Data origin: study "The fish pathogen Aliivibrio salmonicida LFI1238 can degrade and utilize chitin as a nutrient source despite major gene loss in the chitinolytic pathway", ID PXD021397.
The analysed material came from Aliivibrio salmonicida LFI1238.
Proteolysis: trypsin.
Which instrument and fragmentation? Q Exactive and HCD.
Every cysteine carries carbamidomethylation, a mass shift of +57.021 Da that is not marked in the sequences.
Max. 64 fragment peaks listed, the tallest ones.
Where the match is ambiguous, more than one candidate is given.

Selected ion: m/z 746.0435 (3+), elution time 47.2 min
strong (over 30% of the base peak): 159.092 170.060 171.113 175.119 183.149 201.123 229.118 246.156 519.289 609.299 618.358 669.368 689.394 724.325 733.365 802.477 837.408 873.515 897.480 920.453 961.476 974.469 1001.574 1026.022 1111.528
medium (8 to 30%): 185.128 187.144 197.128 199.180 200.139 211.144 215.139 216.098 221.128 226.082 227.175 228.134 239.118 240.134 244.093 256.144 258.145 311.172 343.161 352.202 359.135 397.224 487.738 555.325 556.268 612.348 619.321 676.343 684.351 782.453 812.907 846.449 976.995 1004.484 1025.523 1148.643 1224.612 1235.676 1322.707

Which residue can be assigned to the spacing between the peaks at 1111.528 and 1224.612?
Delta = 113.084; match: leucine or isoleucine (L/I) (residue mass 113.084).

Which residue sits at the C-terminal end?
Arginine [R].

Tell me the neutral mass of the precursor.
Using (m/z − 1.00728) × 3, the mass is 2235.109 Da.

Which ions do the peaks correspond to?
159.092 is imm(W) | 175.119 is y1 | 246.156 is y2 | 256.144 is a2 | 397.224 is b3 | 487.738 is y8(2+) | 556.268 is y9(2+) | 609.299 is y5 | 724.325 is y6 | 812.907 is y14(2+) | 837.408 is y7 | 920.453 is y16(2+) | 974.469 is y8 | 976.995 is y17(2+) | 1025.523 is y18(2+) | 1026.022 is y18(2+) isotope | 1111.528 is y9 | 1224.612 is y10

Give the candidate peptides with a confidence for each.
{"WPLSQASELLHHLDFSEAR": 0.99}

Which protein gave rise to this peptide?
ADP compounds hydrolase NudE (nudE, B6ENW0), residues 150 to 168.

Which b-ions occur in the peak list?
b3.